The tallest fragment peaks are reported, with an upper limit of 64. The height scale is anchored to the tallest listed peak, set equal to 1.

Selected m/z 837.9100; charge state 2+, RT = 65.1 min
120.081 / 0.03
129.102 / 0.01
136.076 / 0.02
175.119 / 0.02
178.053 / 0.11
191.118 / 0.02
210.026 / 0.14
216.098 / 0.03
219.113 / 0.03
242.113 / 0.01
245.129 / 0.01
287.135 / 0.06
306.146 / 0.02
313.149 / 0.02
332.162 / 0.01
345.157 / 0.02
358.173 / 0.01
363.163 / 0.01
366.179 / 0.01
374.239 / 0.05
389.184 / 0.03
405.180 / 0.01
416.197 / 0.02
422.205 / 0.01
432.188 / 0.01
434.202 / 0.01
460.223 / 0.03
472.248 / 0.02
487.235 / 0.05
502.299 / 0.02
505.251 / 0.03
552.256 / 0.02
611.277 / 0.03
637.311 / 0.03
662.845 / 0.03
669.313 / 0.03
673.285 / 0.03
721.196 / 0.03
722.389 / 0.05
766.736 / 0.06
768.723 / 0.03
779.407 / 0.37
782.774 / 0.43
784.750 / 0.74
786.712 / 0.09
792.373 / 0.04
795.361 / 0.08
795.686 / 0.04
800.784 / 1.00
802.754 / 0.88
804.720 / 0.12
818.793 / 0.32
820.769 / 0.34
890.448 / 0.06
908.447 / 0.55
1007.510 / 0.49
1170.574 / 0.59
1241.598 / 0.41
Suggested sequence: FASGAAYVEGGYQK[Formyl]AK
Probability: 90%
Mods: formylation on K14; Molecular formula: C76H111N19O24; Theoretical neutral mass: 1673.8049 Da; Matched intensity: 38%; Backbone bonds with an ion: 11 of 15; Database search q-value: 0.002; Source protein: Uncharacterized protein (CHLRE_09g405500v5, A0A2K3DF70); Protein's organism: Chlamydomonas reinhardtii; Stretches of unproven order: F1-A2, G11-Y12, K14-K16
Ions assigned:
120.081 / 0.03 "imm F"
129.102 / 0.01 "y(1)-H2O"
136.076 / 0.02 "imm Y"
175.119 / 0.02 "unknown"
178.053 / 0.11 "unknown"
191.118 / 0.02 "a(2)"
210.026 / 0.14 "unknown"
216.098 / 0.03 "int(ASG)"
219.113 / 0.03 "b(2)"
242.113 / 0.01 "unknown"
245.129 / 0.01 "unknown"
287.135 / 0.06 "int(ASGA)"
306.146 / 0.02 "b(3)"
313.149 / 0.02 "unknown"
332.162 / 0.01 "unknown"
345.157 / 0.02 "b(4)-H2O"
358.173 / 0.01 "unknown"
363.163 / 0.01 "b(4)"
366.179 / 0.01 "unknown"
374.239 / 0.05 "y(3)"
389.184 / 0.03 "unknown"
405.180 / 0.01 "unknown"
416.197 / 0.02 "b(5)-H2O"
422.205 / 0.01 "unknown"
432.188 / 0.01 "unknown"
434.202 / 0.01 "b(5)"
460.223 / 0.03 "unknown"
472.248 / 0.02 "unknown"
487.235 / 0.05 "b(6)-H2O"
502.299 / 0.02 "y(4)"
505.251 / 0.03 "b(6)"
552.256 / 0.02 "unknown"
611.277 / 0.03 "unknown"
637.311 / 0.03 "unknown"
662.845 / 0.03 "unknown"
669.313 / 0.03 "unknown"
673.285 / 0.03 "unknown"
721.196 / 0.03 "unknown"
722.389 / 0.05 "y(6)"
766.736 / 0.06 "unknown"
768.723 / 0.03 "unknown"
779.407 / 0.37 "y(7)"
782.774 / 0.43 "unknown"
784.750 / 0.74 "unknown"
786.712 / 0.09 "unknown"
792.373 / 0.04 "unknown"
795.361 / 0.08 "unknown"
795.686 / 0.04 "unknown"
800.784 / 1.00 "unknown"
802.754 / 0.88 "unknown"
804.720 / 0.12 "unknown"
818.793 / 0.32 "unknown"
820.769 / 0.34 "unknown"
890.448 / 0.06 "y(8)-H2O"
908.447 / 0.55 "y(8)"
1007.510 / 0.49 "y(9)"
1170.574 / 0.59 "y(10)"
1241.598 / 0.41 "y(11)"

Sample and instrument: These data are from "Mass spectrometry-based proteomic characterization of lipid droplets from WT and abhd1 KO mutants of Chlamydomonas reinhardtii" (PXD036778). The sample was prepared from Chlamydomonas reinhardtii. Cleavage enzyme: trypsin. What were the spectra measured on? Q Exactive HF.